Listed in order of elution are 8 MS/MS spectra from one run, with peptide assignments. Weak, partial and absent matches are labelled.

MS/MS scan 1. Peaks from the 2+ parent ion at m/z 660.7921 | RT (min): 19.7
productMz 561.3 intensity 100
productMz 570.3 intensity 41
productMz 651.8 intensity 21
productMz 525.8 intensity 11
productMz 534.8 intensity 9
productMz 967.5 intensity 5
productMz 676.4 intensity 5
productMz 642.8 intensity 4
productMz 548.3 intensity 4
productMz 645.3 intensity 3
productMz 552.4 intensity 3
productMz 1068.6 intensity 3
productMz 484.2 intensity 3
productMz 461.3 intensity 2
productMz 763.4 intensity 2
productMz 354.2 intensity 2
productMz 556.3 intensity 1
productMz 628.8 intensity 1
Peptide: (tmt)-C(cam)ASQSGM(ox)TAY (98%)
What each peak is:
productMz 561.3 intensity 100 label none
productMz 570.3 intensity 41 label none
productMz 651.8 intensity 21 label precursor-H2O^2+
productMz 525.8 intensity 11 label none
productMz 534.8 intensity 9 label none
productMz 967.5 intensity 5 label b7
productMz 676.4 intensity 5 label b4
productMz 642.8 intensity 4 label none
productMz 548.3 intensity 4 label b3
productMz 645.3 intensity 3 label y6
productMz 552.4 intensity 3 label none
productMz 1068.6 intensity 3 label b8
productMz 484.2 intensity 3 label y4-NH3
productMz 461.3 intensity 2 label b2
productMz 763.4 intensity 2 label b5
productMz 354.2 intensity 2 label y3
productMz 556.3 intensity 1 label none
productMz 628.8 intensity 1 label none

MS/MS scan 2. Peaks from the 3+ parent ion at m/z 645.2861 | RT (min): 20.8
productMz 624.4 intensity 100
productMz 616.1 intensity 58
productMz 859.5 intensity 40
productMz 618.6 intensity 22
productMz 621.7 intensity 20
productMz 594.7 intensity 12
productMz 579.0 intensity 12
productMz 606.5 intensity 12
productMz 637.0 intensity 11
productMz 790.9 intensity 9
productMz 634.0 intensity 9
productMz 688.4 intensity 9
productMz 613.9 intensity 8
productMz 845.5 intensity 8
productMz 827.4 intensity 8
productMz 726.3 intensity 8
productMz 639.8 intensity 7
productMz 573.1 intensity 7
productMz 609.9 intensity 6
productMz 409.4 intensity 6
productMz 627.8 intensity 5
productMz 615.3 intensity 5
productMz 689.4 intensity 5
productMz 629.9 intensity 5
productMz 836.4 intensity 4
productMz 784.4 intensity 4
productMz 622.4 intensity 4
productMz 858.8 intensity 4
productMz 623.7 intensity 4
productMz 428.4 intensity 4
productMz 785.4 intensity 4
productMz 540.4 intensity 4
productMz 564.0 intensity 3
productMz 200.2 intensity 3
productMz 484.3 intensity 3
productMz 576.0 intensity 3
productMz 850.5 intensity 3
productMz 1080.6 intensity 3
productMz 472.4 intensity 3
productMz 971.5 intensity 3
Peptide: (tmt)-LESEM(ox)EDAYHEHQA (90%)
What each peak is:
productMz 624.4 intensity 100 label none
productMz 616.1 intensity 58 label b13^3+
productMz 859.5 intensity 40 label none
productMz 618.6 intensity 22 label none
productMz 621.7 intensity 20 label none
productMz 594.7 intensity 12 label none
productMz 579.0 intensity 12 label none
productMz 606.5 intensity 12 label none
productMz 637.0 intensity 11 label none
productMz 790.9 intensity 9 label none
productMz 634.0 intensity 9 label none
productMz 688.4 intensity 9 label b4 or y11^2+
productMz 613.9 intensity 8 label none
productMz 845.5 intensity 8 label none
productMz 827.4 intensity 8 label none
productMz 726.3 intensity 8 label none
productMz 639.8 intensity 7 label none
productMz 573.1 intensity 7 label none
productMz 609.9 intensity 6 label none
productMz 409.4 intensity 6 label none
productMz 627.8 intensity 5 label none
productMz 615.3 intensity 5 label none
productMz 689.4 intensity 5 label none
productMz 629.9 intensity 5 label none
productMz 836.4 intensity 4 label none
productMz 784.4 intensity 4 label y6
productMz 622.4 intensity 4 label none
productMz 858.8 intensity 4 label b12^2+
productMz 623.7 intensity 4 label y10^2+
productMz 428.4 intensity 4 label y7^2+
productMz 785.4 intensity 4 label none
productMz 540.4 intensity 4 label b7^2+
productMz 564.0 intensity 3 label none
productMz 200.2 intensity 3 label y2-H2O
productMz 484.3 intensity 3 label y4
productMz 576.0 intensity 3 label b8^2+
productMz 850.5 intensity 3 label none
productMz 1080.6 intensity 3 label none
productMz 472.4 intensity 3 label b2
productMz 971.5 intensity 3 label none

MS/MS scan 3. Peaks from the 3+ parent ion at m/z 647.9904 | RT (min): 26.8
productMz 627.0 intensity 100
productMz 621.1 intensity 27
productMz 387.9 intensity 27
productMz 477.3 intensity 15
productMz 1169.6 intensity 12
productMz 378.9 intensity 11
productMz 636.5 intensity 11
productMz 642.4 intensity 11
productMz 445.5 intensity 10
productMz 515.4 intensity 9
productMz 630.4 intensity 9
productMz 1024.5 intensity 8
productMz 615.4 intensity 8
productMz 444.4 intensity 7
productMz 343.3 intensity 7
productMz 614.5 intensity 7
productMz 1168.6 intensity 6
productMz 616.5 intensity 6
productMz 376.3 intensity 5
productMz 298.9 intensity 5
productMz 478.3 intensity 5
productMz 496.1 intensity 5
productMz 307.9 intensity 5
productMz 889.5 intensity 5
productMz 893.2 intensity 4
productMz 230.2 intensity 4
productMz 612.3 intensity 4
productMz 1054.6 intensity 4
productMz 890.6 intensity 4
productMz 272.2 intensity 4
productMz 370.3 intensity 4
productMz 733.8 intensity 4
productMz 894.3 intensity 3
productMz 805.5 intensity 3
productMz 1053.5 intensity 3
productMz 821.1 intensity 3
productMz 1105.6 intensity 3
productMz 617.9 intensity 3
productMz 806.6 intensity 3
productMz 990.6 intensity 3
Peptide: (tmt)-VM(ox)SQNFTN(deam)C(cam)HTK(tmt) (98%)
What each peak is:
productMz 627.0 intensity 100 label none
productMz 621.1 intensity 27 label none
productMz 387.9 intensity 27 label y4^2+
productMz 477.3 intensity 15 label y2
productMz 1169.6 intensity 12 label none
productMz 378.9 intensity 11 label y4-H2O^2+
productMz 636.5 intensity 11 label none
productMz 642.4 intensity 11 label precursor-H2O^3+
productMz 445.5 intensity 10 label y5^2+
productMz 515.4 intensity 9 label none
productMz 630.4 intensity 9 label none
productMz 1024.5 intensity 8 label none
productMz 615.4 intensity 8 label none
productMz 444.4 intensity 7 label none
productMz 343.3 intensity 7 label none
productMz 614.5 intensity 7 label y3
productMz 1168.6 intensity 6 label b8
productMz 616.5 intensity 6 label none
productMz 376.3 intensity 5 label y1
productMz 298.9 intensity 5 label none
productMz 478.3 intensity 5 label y2 isotope
productMz 496.1 intensity 5 label y6^2+
productMz 307.9 intensity 5 label y3^2+
productMz 889.5 intensity 5 label y5
productMz 893.2 intensity 4 label none
productMz 230.2 intensity 4 label none
productMz 612.3 intensity 4 label none
productMz 1054.6 intensity 4 label none
productMz 890.6 intensity 4 label none
productMz 272.2 intensity 4 label none
productMz 370.3 intensity 4 label none
productMz 733.8 intensity 4 label none
productMz 894.3 intensity 3 label none
productMz 805.5 intensity 3 label b5
productMz 1053.5 intensity 3 label b7
productMz 821.1 intensity 3 label none
productMz 1105.6 intensity 3 label none
productMz 617.9 intensity 3 label none
productMz 806.6 intensity 3 label none
productMz 990.6 intensity 3 label y6

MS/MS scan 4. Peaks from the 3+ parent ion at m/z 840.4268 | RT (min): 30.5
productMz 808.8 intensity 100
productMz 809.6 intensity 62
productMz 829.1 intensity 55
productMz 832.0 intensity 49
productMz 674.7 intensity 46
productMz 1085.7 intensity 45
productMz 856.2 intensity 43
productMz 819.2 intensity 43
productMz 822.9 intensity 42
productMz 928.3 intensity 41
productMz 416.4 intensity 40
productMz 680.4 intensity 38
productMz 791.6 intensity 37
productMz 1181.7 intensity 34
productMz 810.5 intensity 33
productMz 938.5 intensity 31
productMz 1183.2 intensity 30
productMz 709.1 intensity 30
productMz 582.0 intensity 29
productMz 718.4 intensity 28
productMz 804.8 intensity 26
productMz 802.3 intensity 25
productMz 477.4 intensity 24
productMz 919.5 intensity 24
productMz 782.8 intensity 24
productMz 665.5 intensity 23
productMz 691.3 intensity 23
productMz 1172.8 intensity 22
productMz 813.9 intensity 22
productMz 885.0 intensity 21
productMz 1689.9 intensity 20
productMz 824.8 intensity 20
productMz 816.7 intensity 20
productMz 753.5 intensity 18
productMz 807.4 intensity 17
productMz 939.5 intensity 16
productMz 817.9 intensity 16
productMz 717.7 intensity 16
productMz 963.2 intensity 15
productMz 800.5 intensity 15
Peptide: (tmt)-EK(tmt)N(deam)GC(cam)NANSFEGSSTTK(tmt) (90%); alternatively (tmt)-EK(tmt)NGC(cam)N(deam)ANSFEGSSTTK(tmt) (5%)
What each peak is, assuming the first:
productMz 808.8 intensity 100 label none
productMz 809.6 intensity 62 label none
productMz 829.1 intensity 55 label none
productMz 832.0 intensity 49 label none
productMz 674.7 intensity 46 label b8^2+
productMz 1085.7 intensity 45 label y8
productMz 856.2 intensity 43 label b11^2+
productMz 819.2 intensity 43 label none
productMz 822.9 intensity 42 label none
productMz 928.3 intensity 41 label b13^2+
productMz 416.4 intensity 40 label b3^2+
productMz 680.4 intensity 38 label none
productMz 791.6 intensity 37 label b10^2+
productMz 1181.7 intensity 34 label none
productMz 810.5 intensity 33 label none
productMz 938.5 intensity 31 label y7
productMz 1183.2 intensity 30 label none
productMz 709.1 intensity 30 label b9-H2O^2+
productMz 582.0 intensity 29 label b6^2+
productMz 718.4 intensity 28 label none
productMz 804.8 intensity 26 label none
productMz 802.3 intensity 25 label none
productMz 477.4 intensity 24 label y2
productMz 919.5 intensity 24 label none
productMz 782.8 intensity 24 label b10-H2O^2+ or b10-NH3^2+
productMz 665.5 intensity 23 label y4
productMz 691.3 intensity 23 label none
productMz 1172.8 intensity 22 label y9
productMz 813.9 intensity 22 label none
productMz 885.0 intensity 21 label none
productMz 1689.9 intensity 20 label none
productMz 824.8 intensity 20 label none
productMz 816.7 intensity 20 label y13^2+
productMz 753.5 intensity 18 label none
productMz 807.4 intensity 17 label y13-H2O^2+
productMz 939.5 intensity 16 label y7 isotope
productMz 817.9 intensity 16 label none
productMz 717.7 intensity 16 label none
productMz 963.2 intensity 15 label none
productMz 800.5 intensity 15 label none

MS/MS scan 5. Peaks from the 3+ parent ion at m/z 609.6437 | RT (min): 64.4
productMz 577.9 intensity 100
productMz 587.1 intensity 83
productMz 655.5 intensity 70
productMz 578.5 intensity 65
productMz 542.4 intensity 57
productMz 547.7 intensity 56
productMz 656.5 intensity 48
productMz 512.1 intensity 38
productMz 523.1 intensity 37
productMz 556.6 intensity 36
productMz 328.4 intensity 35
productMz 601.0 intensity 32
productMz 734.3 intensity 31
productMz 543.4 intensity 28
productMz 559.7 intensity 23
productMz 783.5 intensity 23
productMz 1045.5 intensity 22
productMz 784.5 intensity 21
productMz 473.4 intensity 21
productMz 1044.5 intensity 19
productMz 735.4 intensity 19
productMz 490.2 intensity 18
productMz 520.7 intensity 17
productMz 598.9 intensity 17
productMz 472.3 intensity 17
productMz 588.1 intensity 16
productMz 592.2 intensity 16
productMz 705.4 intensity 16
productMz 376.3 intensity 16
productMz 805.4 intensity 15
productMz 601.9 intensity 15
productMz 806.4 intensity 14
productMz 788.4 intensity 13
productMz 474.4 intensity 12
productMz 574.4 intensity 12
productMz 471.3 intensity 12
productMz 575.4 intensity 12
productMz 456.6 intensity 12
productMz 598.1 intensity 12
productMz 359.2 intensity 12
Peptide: (tmt)-IQALQQQ(-nh3)ADEAEDR (40%); alternatively (tmt)-IQALQQ(-nh3)QADEAEDR (25%); alternatively none of these (35%)
What each peak is, assuming the first:
productMz 577.9 intensity 100 label none
productMz 587.1 intensity 83 label y10^2+
productMz 655.5 intensity 70 label b4
productMz 578.5 intensity 65 label none
productMz 542.4 intensity 57 label b3
productMz 547.7 intensity 56 label b8^2+
productMz 656.5 intensity 48 label none
productMz 512.1 intensity 38 label b7^2+
productMz 523.1 intensity 37 label y9^2+
productMz 556.6 intensity 36 label none
productMz 328.4 intensity 35 label none
productMz 601.0 intensity 32 label none
productMz 734.3 intensity 31 label y6
productMz 543.4 intensity 28 label none
productMz 559.7 intensity 23 label none
productMz 783.5 intensity 23 label b5
productMz 1045.5 intensity 22 label none
productMz 784.5 intensity 21 label none
productMz 473.4 intensity 21 label none
productMz 1044.5 intensity 19 label y9
productMz 735.4 intensity 19 label y6 isotope
productMz 490.2 intensity 18 label y4
productMz 520.7 intensity 17 label none
productMz 598.9 intensity 17 label none
productMz 472.3 intensity 17 label y4-H2O
productMz 588.1 intensity 16 label none
productMz 592.2 intensity 16 label none
productMz 705.4 intensity 16 label b11^2+
productMz 376.3 intensity 16 label none
productMz 805.4 intensity 15 label y7
productMz 601.9 intensity 15 label none
productMz 806.4 intensity 14 label none
productMz 788.4 intensity 13 label none
productMz 474.4 intensity 12 label none
productMz 574.4 intensity 12 label none
productMz 471.3 intensity 12 label b2
productMz 575.4 intensity 12 label none
productMz 456.6 intensity 12 label none
productMz 598.1 intensity 12 label none
productMz 359.2 intensity 12 label none

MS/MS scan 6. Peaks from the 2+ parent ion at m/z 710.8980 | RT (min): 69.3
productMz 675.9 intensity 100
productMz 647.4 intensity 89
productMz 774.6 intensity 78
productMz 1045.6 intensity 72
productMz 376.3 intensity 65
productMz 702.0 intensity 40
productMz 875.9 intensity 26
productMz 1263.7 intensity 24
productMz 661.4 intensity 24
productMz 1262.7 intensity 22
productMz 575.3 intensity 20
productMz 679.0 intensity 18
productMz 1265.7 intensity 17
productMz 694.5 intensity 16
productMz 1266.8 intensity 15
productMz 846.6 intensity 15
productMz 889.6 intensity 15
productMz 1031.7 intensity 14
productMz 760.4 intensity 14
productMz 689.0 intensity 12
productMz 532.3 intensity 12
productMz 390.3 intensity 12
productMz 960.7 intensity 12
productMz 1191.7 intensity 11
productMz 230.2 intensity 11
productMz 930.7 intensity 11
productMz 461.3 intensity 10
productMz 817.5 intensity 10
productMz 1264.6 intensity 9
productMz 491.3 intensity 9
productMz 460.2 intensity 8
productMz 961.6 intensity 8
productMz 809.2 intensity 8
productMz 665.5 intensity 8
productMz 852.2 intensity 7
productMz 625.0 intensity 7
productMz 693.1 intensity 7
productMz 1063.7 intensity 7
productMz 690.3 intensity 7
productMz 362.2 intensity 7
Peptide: (tmt)-C(cam)AADLGLN(deam)K(tmt) (99%)
What each peak is:
productMz 675.9 intensity 100 label none
productMz 647.4 intensity 89 label b4
productMz 774.6 intensity 78 label y5
productMz 1045.6 intensity 72 label b8
productMz 376.3 intensity 65 label y1
productMz 702.0 intensity 40 label precursor-H2O^2+
productMz 875.9 intensity 26 label none
productMz 1263.7 intensity 24 label none
productMz 661.4 intensity 24 label y4
productMz 1262.7 intensity 22 label none
productMz 575.3 intensity 20 label none
productMz 679.0 intensity 18 label none
productMz 1265.7 intensity 17 label none
productMz 694.5 intensity 16 label none
productMz 1266.8 intensity 15 label none
productMz 846.6 intensity 15 label none
productMz 889.6 intensity 15 label y6
productMz 1031.7 intensity 14 label y8
productMz 760.4 intensity 14 label b5
productMz 689.0 intensity 12 label none
productMz 532.3 intensity 12 label b3
productMz 390.3 intensity 12 label b1
productMz 960.7 intensity 12 label y7
productMz 1191.7 intensity 11 label none
productMz 230.2 intensity 11 label none
productMz 930.7 intensity 11 label b7
productMz 461.3 intensity 10 label b2
productMz 817.5 intensity 10 label b6
productMz 1264.6 intensity 9 label none
productMz 491.3 intensity 9 label y2
productMz 460.2 intensity 8 label none
productMz 961.6 intensity 8 label y7 isotope
productMz 809.2 intensity 8 label none
productMz 665.5 intensity 8 label none
productMz 852.2 intensity 7 label none
productMz 625.0 intensity 7 label none
productMz 693.1 intensity 7 label none
productMz 1063.7 intensity 7 label none
productMz 690.3 intensity 7 label none
productMz 362.2 intensity 7 label a1

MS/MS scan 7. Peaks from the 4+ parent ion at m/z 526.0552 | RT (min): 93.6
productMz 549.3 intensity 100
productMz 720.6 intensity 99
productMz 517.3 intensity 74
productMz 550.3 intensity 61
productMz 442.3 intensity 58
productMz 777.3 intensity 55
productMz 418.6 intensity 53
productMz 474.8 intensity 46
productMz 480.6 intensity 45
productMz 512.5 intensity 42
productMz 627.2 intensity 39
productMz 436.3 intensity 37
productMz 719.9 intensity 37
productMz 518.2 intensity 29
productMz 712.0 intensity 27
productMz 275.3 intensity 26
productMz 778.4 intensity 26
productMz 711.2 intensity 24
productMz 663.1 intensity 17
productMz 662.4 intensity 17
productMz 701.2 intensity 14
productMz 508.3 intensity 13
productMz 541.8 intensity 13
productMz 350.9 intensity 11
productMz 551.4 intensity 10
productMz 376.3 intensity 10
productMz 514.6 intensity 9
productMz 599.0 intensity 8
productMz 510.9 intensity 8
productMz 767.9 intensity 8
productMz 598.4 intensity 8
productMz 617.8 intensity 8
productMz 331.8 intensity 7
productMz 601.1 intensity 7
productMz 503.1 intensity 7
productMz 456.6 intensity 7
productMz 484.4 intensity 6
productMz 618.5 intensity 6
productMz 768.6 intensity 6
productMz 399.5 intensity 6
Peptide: (tmt)-LK(tmt)PNLGNGADLPNYR as its M+1 isotope (95%)
What each peak is:
productMz 549.3 intensity 100 label y4
productMz 720.6 intensity 99 label none
productMz 517.3 intensity 74 label none
productMz 550.3 intensity 61 label none
productMz 442.3 intensity 58 label none
productMz 777.3 intensity 55 label y6
productMz 418.6 intensity 53 label none
productMz 474.8 intensity 46 label none
productMz 480.6 intensity 45 label none
productMz 512.5 intensity 42 label none
productMz 627.2 intensity 39 label b8^2+
productMz 436.3 intensity 37 label none
productMz 719.9 intensity 37 label b10^2+
productMz 518.2 intensity 29 label none
productMz 712.0 intensity 27 label none
productMz 275.3 intensity 26 label y4^2+
productMz 778.4 intensity 26 label y6 isotope
productMz 711.2 intensity 24 label none
productMz 663.1 intensity 17 label none
productMz 662.4 intensity 17 label y5
productMz 701.2 intensity 14 label y13^2+
productMz 508.3 intensity 13 label none
productMz 541.8 intensity 13 label none
productMz 350.9 intensity 11 label b2^2+
productMz 551.4 intensity 10 label none
productMz 376.3 intensity 10 label none
productMz 514.6 intensity 9 label none
productMz 599.0 intensity 8 label none
productMz 510.9 intensity 8 label none
productMz 767.9 intensity 8 label none
productMz 598.4 intensity 8 label b7^2+
productMz 617.8 intensity 8 label b8-H2O^2+
productMz 331.8 intensity 7 label y5^2+
productMz 601.1 intensity 7 label none
productMz 503.1 intensity 7 label none
productMz 456.6 intensity 7 label b4^2+
productMz 484.4 intensity 6 label none
productMz 618.5 intensity 6 label none
productMz 768.6 intensity 6 label none
productMz 399.5 intensity 6 label b3^2+

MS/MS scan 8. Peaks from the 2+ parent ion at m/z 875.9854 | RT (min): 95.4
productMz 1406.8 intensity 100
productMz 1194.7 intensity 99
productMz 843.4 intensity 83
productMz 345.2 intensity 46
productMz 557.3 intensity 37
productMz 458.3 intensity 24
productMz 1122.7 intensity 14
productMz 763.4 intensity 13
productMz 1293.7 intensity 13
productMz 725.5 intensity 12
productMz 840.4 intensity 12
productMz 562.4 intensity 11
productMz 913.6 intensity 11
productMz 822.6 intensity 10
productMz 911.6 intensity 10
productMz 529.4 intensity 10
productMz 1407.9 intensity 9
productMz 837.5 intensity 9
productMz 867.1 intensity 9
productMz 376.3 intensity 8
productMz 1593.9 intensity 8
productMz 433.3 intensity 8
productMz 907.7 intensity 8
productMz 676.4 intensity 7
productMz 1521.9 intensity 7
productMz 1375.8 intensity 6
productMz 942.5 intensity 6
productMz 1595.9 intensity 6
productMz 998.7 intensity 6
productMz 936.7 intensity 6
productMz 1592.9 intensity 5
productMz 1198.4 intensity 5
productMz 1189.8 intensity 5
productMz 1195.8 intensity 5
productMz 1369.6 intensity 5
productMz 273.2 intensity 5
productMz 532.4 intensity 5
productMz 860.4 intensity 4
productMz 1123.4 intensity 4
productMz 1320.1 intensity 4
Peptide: (tmt)-N(deam)LVPGESVYGEK(tmt) (98%)
What each peak is:
productMz 1406.8 intensity 100 label y11
productMz 1194.7 intensity 99 label y9
productMz 843.4 intensity 83 label none
productMz 345.2 intensity 46 label b1
productMz 557.3 intensity 37 label b3
productMz 458.3 intensity 24 label b2
productMz 1122.7 intensity 14 label none
productMz 763.4 intensity 13 label none
productMz 1293.7 intensity 13 label y10
productMz 725.5 intensity 12 label y4
productMz 840.4 intensity 12 label b6
productMz 562.4 intensity 11 label y3
productMz 913.6 intensity 11 label none
productMz 822.6 intensity 10 label b6-H2O
productMz 911.6 intensity 10 label y6
productMz 529.4 intensity 10 label a3
productMz 1407.9 intensity 9 label y11 isotope
productMz 837.5 intensity 9 label none
productMz 867.1 intensity 9 label precursor-H2O^2+
productMz 376.3 intensity 8 label y1
productMz 1593.9 intensity 8 label none
productMz 433.3 intensity 8 label none
productMz 907.7 intensity 8 label none
productMz 676.4 intensity 7 label none
productMz 1521.9 intensity 7 label none
productMz 1375.8 intensity 6 label b11
productMz 942.5 intensity 6 label none
productMz 1595.9 intensity 6 label none
productMz 998.7 intensity 6 label a8
productMz 936.7 intensity 6 label none
productMz 1592.9 intensity 5 label none
productMz 1198.4 intensity 5 label none
productMz 1189.8 intensity 5 label b9
productMz 1195.8 intensity 5 label y9 isotope
productMz 1369.6 intensity 5 label none
productMz 273.2 intensity 5 label none
productMz 532.4 intensity 5 label none
productMz 860.4 intensity 4 label none
productMz 1123.4 intensity 4 label none
productMz 1320.1 intensity 4 label none

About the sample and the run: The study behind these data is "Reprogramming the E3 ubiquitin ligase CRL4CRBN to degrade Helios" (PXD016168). Material from Homo sapiens was analysed. Conditions of this sample: run type: fraction series; strain: Jurkat; material: cells; health: T-cell acute lymphoblastic leukemia cell line; time: 4 hours; tmt channels: vehicle (DMSO) x3, ALV1 1 µM, ALV2 1 µM; fraction: 15. The peptides result from digestion with trypsin. Measured on Orbitrap Fusion Lumos (CID). Fragment masses are of low resolution, good to about 0.5 m/z.